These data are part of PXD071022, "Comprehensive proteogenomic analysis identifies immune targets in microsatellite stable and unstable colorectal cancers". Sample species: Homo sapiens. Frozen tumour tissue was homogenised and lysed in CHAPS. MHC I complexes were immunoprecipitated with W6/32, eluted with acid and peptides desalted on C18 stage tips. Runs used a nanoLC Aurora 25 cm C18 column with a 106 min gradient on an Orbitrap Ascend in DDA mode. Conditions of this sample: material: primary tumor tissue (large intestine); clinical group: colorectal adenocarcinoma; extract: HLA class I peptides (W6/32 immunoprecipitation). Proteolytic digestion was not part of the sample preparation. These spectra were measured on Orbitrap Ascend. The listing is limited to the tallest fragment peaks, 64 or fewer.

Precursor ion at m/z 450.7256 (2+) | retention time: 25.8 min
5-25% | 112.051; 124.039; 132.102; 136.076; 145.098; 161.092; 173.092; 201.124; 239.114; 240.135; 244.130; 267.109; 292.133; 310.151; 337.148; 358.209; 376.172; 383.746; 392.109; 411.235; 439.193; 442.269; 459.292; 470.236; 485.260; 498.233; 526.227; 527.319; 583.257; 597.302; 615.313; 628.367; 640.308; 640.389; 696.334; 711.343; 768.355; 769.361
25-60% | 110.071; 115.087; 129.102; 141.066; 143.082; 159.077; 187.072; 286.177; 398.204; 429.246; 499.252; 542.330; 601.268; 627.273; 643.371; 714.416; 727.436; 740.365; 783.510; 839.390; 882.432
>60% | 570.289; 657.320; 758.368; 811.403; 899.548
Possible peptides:
  AATSATHEL | very strong, 99%
Precursor mass error: +2.0 ppm | Observed mass: 899.437 Da | Order taken from the database: none
Fragment annotation:
y1 132.102
y3 398.204
y4 499.252
y5 570.289
y6 657.320
y7 758.368
b2 143.082
b3 244.130
b7 640.308
y7-H2O 740.365
y8-H2O 811.403
b8-H2O²⁺ 376.172
a2 115.087
int. ATH 310.151
int. ATHE 439.193
imm(H) 110.071